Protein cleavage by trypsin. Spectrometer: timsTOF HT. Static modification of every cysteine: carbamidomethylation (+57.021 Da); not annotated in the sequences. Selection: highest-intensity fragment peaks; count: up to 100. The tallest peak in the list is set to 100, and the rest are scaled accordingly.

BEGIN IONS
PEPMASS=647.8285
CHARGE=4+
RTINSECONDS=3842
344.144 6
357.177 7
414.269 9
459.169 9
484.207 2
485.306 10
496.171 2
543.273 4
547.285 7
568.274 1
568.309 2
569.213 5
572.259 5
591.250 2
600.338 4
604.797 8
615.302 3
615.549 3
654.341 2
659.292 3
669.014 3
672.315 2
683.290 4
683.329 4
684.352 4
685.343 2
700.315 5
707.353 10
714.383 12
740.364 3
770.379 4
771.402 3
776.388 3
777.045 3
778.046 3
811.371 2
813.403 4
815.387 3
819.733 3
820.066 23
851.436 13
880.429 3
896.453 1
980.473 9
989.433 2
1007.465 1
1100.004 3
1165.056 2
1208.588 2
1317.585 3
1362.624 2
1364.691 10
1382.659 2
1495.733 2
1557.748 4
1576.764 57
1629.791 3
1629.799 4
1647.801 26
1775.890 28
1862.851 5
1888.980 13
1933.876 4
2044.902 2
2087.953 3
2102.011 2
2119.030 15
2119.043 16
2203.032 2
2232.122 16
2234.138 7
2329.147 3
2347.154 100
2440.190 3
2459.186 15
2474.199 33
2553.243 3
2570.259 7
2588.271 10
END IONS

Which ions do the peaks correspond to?
ion	m/z
DLD internal	344.14
b3	357.18
y4	414.27
DLDD internal	459.17
PDGVD internal	484.21
y5	485.31
y10²⁺	547.29
y6	600.34
y11²⁺	604.80
y12²⁺	654.34
b6-NH3	683.29
b6	700.32
y7	714.38
y14²⁺	740.36
b22³⁺	777.05
b7	813.40
y16-H2O²⁺	815.39
y8	851.44
y9	980.47
b22²⁺	1165.06
y11	1208.59
y13	1364.69
b14	1495.73
y15	1576.76
y16-H2O	1629.79
y16	1647.80
y17	1775.89
y18	1888.98
y20-NH3	2102.01
y20	2119.03
y21	2232.12
y22-H2O	2329.15
y22	2347.15

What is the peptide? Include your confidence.
LQDLDDIKAPDGVDIEHNDAPGLK
How sure: 99%

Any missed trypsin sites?
Count: 1. Location: after K8.

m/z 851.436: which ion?
At m/z 851.436: y8, corresponding to the last 8 residues (HNDAPGLK), charge 1+.

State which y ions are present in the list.
y4, y5, y6, y7, y8, y9, y10, y11, y12, y13, y14, y15, y16, y17, y18, y20, y21 and y22.

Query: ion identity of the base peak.
m/z 2347.154 represents y22, namely the last 22 residues (DLDDIKAPDGVDIEHNDAPGLK), charge 1+.